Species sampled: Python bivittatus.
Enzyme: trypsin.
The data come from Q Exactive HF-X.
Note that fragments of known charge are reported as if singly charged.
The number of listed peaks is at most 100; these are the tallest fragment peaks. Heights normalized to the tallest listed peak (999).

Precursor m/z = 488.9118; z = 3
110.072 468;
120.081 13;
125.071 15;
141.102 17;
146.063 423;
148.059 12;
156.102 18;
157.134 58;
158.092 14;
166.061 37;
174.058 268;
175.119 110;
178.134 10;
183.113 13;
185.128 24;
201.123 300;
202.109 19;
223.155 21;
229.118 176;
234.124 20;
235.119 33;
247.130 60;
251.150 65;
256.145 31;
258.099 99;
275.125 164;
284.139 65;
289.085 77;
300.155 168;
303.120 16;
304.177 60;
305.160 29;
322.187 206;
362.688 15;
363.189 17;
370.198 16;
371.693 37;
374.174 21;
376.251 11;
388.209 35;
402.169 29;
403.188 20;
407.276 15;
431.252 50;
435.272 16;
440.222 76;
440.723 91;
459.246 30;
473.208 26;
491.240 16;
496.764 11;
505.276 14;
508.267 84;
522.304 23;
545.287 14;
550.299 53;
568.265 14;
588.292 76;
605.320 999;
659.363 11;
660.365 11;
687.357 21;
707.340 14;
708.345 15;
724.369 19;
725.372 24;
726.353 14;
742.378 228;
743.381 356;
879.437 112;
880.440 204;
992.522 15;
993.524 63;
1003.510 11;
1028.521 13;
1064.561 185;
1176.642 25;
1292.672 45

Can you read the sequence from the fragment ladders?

Charge 3+ and m/z 488.9118 put the neutral mass of the precursor at 1463.714 Da.

For the y series, read from the C-terminus and start from water plus a proton (19.018):
y1 175.119: +156.101 = R
y2 322.187: +147.068 = F
y3 508.267: +186.080 = W
y4 605.320: +97.053 = P
y5 742.378: +137.058 = H
y6 879.437: +137.059 = H
y7 992.522: +113.085 = L/I
y9 1176.642: +184.120 = a gap that may be A + L/I (this step gives no order)
Gap from the last y ion to MH+: 288.08 = a gap that may be C(+57.02) + Q (this step gives no order)

b ions: N-terminus first, starting mass one proton (1.007):
b1 174.058: +173.051 = M with the terminal +42.01
b2 289.085: +115.027 = D
b3 402.169: +113.084 = L/I
b4 473.208: +71.039 = A

This spectrum was matched to [Acetyl]-MDIAIHHPWFR, which has a computed mass of 1463.713 Da. The masses do not tell L from I, so that choice is not read from the ladders.

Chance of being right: 99%
Peak labels: 175.119 is y_1, 322.187 is y_2, 508.267 is y_3, 605.320 is y_4, 742.378 is y_5, 371.693 is y_5(2+), 879.437 is y_6, 440.222 is y_6(2+), 992.522 is y_7, 496.764 is y_7(2+), 1176.642 is y_9, 174.058 is b_1, 289.085 is b_2, 402.169 is b_3, 473.208 is b_4, 158.092 is y_1-NH3, 304.177 is y_2-H2O, 305.160 is y_2-NH3, 491.240 is y_3-NH3, 588.292 is y_4-NH3, 146.063 is a_1, 374.174 is a_3, 157.134 is int. IA-CO, 185.128 is int. IA, 201.123 is int. DI-CO, 223.155 is int. IH-CO, 229.118 is int. DI, 235.119 is int. HP, 247.130 is int. HH-CO, 251.150 is int. IH, 256.145 is int. PW-CO, 275.125 is int. HH, 284.139 is int. PW, 300.155 is int. DIA, 388.209 is int. IHH, 435.272 is int. IAIH, 459.246 is int. AIHH, 568.265 is int. HPWF, 110.072 is H immonium, 120.081 is F immonium